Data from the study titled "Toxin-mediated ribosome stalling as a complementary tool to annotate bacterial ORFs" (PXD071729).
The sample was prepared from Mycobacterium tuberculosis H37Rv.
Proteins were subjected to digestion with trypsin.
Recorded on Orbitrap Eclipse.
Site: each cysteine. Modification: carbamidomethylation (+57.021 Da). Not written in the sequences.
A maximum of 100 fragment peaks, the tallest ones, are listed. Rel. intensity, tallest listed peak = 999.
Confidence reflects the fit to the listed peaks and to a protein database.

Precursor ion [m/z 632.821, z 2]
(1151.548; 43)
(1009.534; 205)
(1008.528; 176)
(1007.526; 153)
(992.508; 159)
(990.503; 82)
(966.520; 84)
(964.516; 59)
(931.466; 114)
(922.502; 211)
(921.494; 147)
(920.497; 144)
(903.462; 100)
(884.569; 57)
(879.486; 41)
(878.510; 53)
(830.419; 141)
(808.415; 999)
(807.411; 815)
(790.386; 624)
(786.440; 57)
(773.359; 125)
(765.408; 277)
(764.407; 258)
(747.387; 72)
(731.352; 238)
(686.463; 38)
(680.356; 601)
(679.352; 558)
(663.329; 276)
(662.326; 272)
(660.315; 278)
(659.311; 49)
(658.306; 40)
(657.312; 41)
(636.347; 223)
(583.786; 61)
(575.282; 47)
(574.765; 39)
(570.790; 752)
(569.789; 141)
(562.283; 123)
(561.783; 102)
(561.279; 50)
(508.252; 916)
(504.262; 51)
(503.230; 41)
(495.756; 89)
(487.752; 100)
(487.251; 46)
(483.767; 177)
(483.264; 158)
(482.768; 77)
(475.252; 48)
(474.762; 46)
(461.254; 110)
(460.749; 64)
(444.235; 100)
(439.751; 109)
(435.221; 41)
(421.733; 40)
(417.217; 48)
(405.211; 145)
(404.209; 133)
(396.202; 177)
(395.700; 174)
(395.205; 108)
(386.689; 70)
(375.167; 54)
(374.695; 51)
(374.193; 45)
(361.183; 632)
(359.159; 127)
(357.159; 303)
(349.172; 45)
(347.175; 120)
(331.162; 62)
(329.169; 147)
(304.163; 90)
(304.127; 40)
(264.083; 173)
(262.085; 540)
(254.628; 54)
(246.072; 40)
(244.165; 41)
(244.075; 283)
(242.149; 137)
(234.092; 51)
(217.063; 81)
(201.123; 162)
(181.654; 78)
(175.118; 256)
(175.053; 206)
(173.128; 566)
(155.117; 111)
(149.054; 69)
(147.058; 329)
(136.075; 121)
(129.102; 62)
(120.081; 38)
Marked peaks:
175.118,y1 +R
660.315,y5
731.352,y6 +A
830.419,y7 +V
931.466,y8 +T
1151.548,y10 +GY
435.221,b4
417.217,b4-H2O
136.075,immonium Y
Suggested sequence: LGYTVAPMEQR [probable, 90%]
Modifications: none; Elemental formula: C55H89N15O17S; Monoisotopic mass: 1263.6282 Da; Matched intensity: 7%; Backbone bonds with an ion: 6 of 10; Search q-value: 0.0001; Source protein: MoaB/Mog domain-containing protein (moaB2, O53897); Protein's organism: Mycobacterium tuberculosis